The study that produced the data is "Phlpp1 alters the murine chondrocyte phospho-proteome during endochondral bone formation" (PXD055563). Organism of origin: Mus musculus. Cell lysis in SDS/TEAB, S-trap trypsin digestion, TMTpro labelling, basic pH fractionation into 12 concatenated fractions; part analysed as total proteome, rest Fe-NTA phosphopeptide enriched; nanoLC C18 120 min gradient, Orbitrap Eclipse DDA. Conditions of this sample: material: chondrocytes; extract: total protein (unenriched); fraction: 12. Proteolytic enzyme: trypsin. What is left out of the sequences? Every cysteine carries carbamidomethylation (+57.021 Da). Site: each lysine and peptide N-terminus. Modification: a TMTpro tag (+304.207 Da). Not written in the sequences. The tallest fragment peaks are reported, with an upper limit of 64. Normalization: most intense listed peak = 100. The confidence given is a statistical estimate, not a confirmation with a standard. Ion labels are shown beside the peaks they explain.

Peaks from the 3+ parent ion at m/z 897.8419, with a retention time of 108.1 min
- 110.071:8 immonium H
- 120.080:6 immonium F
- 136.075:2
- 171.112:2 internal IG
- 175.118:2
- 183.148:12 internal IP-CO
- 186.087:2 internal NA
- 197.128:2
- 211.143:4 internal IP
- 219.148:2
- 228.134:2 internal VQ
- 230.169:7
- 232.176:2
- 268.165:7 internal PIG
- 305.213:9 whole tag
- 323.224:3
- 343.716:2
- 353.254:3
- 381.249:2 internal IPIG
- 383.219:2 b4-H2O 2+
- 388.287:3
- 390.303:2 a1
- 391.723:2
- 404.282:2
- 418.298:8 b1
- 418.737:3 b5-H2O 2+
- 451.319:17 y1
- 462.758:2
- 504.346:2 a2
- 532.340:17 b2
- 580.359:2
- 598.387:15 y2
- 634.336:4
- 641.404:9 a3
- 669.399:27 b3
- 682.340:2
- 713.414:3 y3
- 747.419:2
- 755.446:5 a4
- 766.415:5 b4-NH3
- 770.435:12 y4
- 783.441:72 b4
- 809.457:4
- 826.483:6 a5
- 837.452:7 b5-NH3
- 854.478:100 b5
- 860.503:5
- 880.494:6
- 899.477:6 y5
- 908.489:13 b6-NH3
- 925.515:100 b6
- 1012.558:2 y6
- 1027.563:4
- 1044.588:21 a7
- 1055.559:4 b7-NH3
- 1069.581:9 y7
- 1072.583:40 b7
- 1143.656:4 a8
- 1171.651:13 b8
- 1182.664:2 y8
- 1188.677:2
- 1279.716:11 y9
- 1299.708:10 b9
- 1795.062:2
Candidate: LNHNAAFVQIPIGLEGDFK 99%
Mods: only the fixed ones
Precursor mass error: -0.1 ppm
Intensity explained: 90%
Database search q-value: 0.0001
Protein's organism: Mus musculus
Order taken from the database: none